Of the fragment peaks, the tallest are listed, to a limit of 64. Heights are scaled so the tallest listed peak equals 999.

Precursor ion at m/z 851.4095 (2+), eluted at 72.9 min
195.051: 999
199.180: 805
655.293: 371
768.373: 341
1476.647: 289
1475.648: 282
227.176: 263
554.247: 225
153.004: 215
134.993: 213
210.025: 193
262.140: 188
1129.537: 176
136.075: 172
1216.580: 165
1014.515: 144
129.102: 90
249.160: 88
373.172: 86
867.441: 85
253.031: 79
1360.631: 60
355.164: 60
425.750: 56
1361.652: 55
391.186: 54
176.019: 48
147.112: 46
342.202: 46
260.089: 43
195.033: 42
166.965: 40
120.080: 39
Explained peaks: 120.080 imm(F); 129.102 y1-H2O; 136.075 imm(Y); 147.112 y1; 199.180 a2; 227.176 b2; 260.089 int DGS; 262.140 y2; 342.202 b3; 373.172 y3-H2O; 391.186 y3; 554.247 y4; 655.293 y5; 768.373 y6; 867.441 y7; 1014.515 y8; 1129.537 y9; 1216.580 y10; 1360.631 y12; 1475.648 y13; 1476.647 y13 isotope
Assignment: LLDGSSDFVLTYEDK
Certainty: 0.99
Modified residues: none
Chemical formula: C76H116N16O28
Monoisotopic mass: 1700.8145 Da
Precursor mass error: -5.9 ppm
Explained intensity: 66%
Bonds covered: 12 of 14
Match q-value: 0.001

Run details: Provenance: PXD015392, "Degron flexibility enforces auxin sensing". Source organism: Arabidopsis thaliana. The sample was digested using trypsin. The peptides were measured on Q Exactive Plus.